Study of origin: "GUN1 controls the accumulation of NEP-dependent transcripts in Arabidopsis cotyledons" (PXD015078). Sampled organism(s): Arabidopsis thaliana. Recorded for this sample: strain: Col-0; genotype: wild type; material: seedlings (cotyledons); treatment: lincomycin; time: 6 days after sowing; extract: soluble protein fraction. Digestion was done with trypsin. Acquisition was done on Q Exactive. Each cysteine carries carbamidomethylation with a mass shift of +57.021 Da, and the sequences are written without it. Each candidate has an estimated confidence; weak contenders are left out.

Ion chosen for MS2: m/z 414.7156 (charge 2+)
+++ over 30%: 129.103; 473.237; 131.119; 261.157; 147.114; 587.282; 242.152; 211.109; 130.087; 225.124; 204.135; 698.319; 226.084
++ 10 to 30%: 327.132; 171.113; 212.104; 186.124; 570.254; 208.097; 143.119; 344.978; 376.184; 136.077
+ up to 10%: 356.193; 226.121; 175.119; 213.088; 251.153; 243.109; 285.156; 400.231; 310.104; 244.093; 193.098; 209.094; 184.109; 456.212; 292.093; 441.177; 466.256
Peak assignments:
ion	m/z
y1	147.114
y2	261.157
y3	376.184
y4	473.237
y5	587.282
b2	242.152
b3	356.193
y1-H2O	129.103
y1-NH3	130.087
y4-NH3	456.212
y5-NH3	570.254
y6-NH3	698.319
b2-NH3	225.124
NP-CO internal	184.109
NP internal	212.104
PD internal	213.088
QN internal	243.109
NPD internal	327.132
NPDN internal	441.177
Best hit: LQNPDNK
Assignment confidence: 99%
PTMs: none | Formula: C34H57N11O13 | Theoretical neutral mass: 827.4137 Da | Error: +3.5 ppm | Explained intensity: 64% | Cleavages seen: 5 of 6 | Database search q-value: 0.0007 | Precursor neutral mass: 827.417 Da | Order taken from the database: L1-Q2